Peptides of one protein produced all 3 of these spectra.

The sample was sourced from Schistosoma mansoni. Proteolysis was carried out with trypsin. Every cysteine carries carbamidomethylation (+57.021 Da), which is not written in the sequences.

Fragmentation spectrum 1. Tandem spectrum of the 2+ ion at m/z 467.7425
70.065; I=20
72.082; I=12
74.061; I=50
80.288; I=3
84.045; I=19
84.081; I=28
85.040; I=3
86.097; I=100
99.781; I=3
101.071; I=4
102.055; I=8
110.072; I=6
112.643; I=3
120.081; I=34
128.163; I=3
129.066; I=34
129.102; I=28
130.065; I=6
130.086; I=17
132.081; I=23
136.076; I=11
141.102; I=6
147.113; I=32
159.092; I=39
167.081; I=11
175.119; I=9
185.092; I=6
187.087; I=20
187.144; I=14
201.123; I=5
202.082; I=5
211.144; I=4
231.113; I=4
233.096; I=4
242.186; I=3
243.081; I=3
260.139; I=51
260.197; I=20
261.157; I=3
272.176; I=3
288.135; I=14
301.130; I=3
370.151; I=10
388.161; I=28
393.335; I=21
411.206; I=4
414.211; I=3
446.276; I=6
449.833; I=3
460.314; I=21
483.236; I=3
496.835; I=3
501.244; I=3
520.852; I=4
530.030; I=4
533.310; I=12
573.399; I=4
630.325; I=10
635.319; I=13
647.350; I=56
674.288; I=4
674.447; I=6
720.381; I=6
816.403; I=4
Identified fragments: 147.113 (y1), 260.197 (y2), 446.276 (y3), 533.310 (y4), 647.350 (y5), 288.135 (b2), 129.102 (y1-H2O), 130.086 (y1-NH3), 242.186 (y2-H2O), 630.325 (y5-NH3), 816.403 (y6-NH3), 74.061 (a1), 260.139 (a2), 202.082 (internal NS), 301.130 (internal WN), 370.151 (internal WNS-H2O), 388.161 (internal WNS), 501.244 (internal NSWL), 84.081 (immonium K-NH3), 86.097 (immonium L/I), 159.092 (immonium W)
Candidate: TWNSWLK
Confidence: 99%

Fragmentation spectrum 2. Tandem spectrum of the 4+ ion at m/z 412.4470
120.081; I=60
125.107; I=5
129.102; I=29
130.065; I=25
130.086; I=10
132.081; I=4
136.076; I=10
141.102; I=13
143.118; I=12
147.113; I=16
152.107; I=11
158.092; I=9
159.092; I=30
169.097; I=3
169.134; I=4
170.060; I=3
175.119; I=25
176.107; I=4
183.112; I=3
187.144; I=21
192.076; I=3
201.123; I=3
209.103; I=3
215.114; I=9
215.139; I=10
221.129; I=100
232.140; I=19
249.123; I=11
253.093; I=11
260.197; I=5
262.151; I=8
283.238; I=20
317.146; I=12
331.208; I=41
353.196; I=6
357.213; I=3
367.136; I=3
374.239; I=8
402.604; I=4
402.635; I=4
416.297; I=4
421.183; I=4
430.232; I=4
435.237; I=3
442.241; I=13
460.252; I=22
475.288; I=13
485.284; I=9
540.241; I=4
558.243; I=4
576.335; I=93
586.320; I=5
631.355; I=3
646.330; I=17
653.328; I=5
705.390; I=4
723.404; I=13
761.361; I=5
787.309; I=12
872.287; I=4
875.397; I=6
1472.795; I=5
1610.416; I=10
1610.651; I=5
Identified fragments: 175.119 (y1), 232.140 (y2), 331.208 (y3), 460.252 (y4), 646.330 (y5), 761.361 (y6), 875.397 (y7), 215.139 (b2), 158.092 (y1-NH3), 215.114 (y2-NH3), 442.241 (y4-H2O), 187.144 (a2), 367.136 (internal DHN), 421.183 (internal PAHD), 558.243 (internal PAHDH), 159.092 (immonium W)
Candidate: LTPAHDHNDWEVGR
Confidence: 99%

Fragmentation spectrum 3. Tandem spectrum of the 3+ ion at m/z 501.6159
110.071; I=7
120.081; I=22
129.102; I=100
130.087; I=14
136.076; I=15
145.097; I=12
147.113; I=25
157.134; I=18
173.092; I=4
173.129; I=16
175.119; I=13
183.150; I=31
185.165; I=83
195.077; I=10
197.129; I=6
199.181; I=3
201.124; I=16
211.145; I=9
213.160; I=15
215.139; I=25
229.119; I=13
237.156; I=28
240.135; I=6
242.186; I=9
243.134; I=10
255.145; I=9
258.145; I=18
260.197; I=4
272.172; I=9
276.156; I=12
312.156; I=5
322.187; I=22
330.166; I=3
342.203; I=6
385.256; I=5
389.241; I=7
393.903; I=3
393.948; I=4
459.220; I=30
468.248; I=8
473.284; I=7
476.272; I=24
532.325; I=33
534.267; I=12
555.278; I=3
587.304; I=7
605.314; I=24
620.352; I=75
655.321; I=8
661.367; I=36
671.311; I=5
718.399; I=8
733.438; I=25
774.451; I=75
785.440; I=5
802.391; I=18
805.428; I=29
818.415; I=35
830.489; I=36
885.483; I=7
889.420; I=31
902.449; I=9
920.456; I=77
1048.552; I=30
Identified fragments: 147.113 (y1), 276.156 (y2), 389.241 (y3), 476.272 (y4), 605.314 (y5), 718.399 (y6), 805.428 (y7), 920.456 (y8), 1048.552 (y9), 213.160 (b2), 342.203 (b3), 785.440 (b7), 129.102 (y1-H2O), 130.087 (y1-NH3), 258.145 (y2-H2O), 587.304 (y5-H2O), 902.449 (y8-H2O), 185.165 (a2), 312.156 (internal SIE-H2O), 330.166 (internal SIE)
Candidate: LVELKDSIESLEK
Confidence: 99%

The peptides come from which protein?
Valine--tRNA ligase (A0A3Q0KJL0).

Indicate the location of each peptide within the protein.
LTPAHDHNDWEVGR (365-378), TWNSWLK (482-488), LVELKDSIESLEK (1072-1084).

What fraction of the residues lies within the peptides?
Of 1288 residues, they cover 34 (3%).